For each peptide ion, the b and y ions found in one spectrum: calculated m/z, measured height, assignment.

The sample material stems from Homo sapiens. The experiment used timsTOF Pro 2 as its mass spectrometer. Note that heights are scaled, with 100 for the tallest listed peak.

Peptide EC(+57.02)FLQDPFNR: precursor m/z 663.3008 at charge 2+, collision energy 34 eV
289.162	51	y2
436.230	81	y3
437.149	35	b3
533.283	100	y4
550.233	44	b4
648.310	51	y5
678.292	61	b5
776.369	48	y6
889.453	39	y7
1036.521	55	y8

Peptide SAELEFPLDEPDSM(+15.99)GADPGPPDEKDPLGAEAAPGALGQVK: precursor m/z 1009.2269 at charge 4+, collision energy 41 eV
385.232	100	y8²⁺
401.203	88	b4
530.246	62	b5
677.314	17	b6
769.457	75	y8
887.451	87	b8

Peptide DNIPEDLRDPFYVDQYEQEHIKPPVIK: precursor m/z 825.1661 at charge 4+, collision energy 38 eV
230.077	50	b2
343.161	27	b3
440.214	30	b4
466.308	49	y8²⁺
553.371	32	y5
594.859	63	y10²⁺
659.380	48	y11²⁺
681.466	9	y6
740.912	33	y12²⁺
804.941	34	y13²⁺
862.454	26	y14²⁺
953.469	100	b8
1055.474	13	b17²⁺

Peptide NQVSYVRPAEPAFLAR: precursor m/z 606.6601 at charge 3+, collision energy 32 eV
243.109	28	b2
342.177	54	b3
359.240	67	y3
402.224	30	y7²⁺
429.209	43	b4
506.309	53	y4
564.320	46	y10²⁺
572.791	32	b10²⁺
577.346	14	y5
613.854	49	y11²⁺
674.398	46	y6
695.385	41	y12²⁺
738.902	73	y13²⁺
788.436	100	y14²⁺
852.465	57	y15²⁺
874.478	41	y8
971.531	16	y9

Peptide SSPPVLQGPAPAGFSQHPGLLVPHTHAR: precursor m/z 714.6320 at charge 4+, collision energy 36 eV
311.164	58	y5²⁺
359.691	69	y6²⁺
369.177	32	b4
383.215	48	y3
484.263	33	y4
550.820	42	y10²⁺
581.329	56	b6
599.346	53	y11²⁺
621.322	45	y5
667.876	53	y12²⁺
709.388	42	b7
718.374	100	y6
731.905	46	y13²⁺
766.409	28	b8
775.421	89	y14²⁺
817.443	23	y7
863.462	58	b9
877.466	80	y16²⁺
878.444	55	b18²⁺
912.984	93	y17²⁺
930.527	27	y8
934.499	32	b10
961.511	72	y18²⁺
997.029	40	y19²⁺
1074.067	42	y21²⁺
1100.632	43	y10
1197.685	65	y11

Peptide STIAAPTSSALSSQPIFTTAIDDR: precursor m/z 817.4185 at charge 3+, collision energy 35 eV
290.146	45	y2
302.171	42	b3
373.208	43	b4
405.173	55	y3
444.245	55	b5
518.257	37	y4
541.298	69	b6
574.801	100	y10²⁺
589.294	49	y5
690.342	10	y6
725.862	93	y13²⁺
729.378	80	b8
791.389	71	y7
816.410	41	b9
817.923	76	y15²⁺
887.447	45	b10
938.458	50	y8
955.479	61	y18²⁺
1000.531	37	b11
1004.005	44	y19²⁺
1039.524	49	y20²⁺
1087.563	63	b12
1148.595	73	y10
1302.654	18	b14